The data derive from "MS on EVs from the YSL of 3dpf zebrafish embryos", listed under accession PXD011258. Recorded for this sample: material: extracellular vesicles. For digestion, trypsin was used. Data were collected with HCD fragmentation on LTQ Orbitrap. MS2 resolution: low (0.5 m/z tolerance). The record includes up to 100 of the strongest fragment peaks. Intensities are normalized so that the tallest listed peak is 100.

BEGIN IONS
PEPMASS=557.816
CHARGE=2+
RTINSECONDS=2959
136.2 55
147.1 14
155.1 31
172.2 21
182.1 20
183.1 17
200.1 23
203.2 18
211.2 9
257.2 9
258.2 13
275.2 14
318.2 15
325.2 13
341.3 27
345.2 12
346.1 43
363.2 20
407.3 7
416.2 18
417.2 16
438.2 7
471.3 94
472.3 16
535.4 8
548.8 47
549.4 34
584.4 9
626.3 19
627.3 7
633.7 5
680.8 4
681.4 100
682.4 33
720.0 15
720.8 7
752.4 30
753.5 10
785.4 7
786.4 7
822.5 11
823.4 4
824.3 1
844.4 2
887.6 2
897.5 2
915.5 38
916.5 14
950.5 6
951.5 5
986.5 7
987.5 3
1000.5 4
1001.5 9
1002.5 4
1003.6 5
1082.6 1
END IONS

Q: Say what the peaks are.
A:
m/z 136.2: imm. Y
m/z 147.1: y1
m/z 172.2: a2
m/z 182.1: b2-H2O
m/z 200.1: b2
m/z 257.2: y2-H2O
m/z 258.2: y2-NH3
m/z 275.2: y2
m/z 341.3: y6^2
m/z 345.2: b3-H2O
m/z 346.1: b3-NH3
m/z 363.2: b3
m/z 416.2: b4-H2O
m/z 471.3: y4
m/z 472.3: y4+i
m/z 548.8: precursor-H2O^2
m/z 584.4: y5
m/z 626.3: b6-H2O
m/z 681.4: y6
m/z 682.4: y6+i
m/z 752.4: y7
m/z 753.5: y7+i
m/z 822.5: b8-H2O
m/z 915.5: y8
m/z 916.5: y8+i
m/z 950.5: b9-H2O
m/z 986.5: y9
m/z 987.5: y9+i

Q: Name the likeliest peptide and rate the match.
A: QAYAPLPVQK 0.99

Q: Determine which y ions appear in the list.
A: y1, y2, y4, y5, y6, y7, y8 and y9.

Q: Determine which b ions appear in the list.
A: b2 and b3.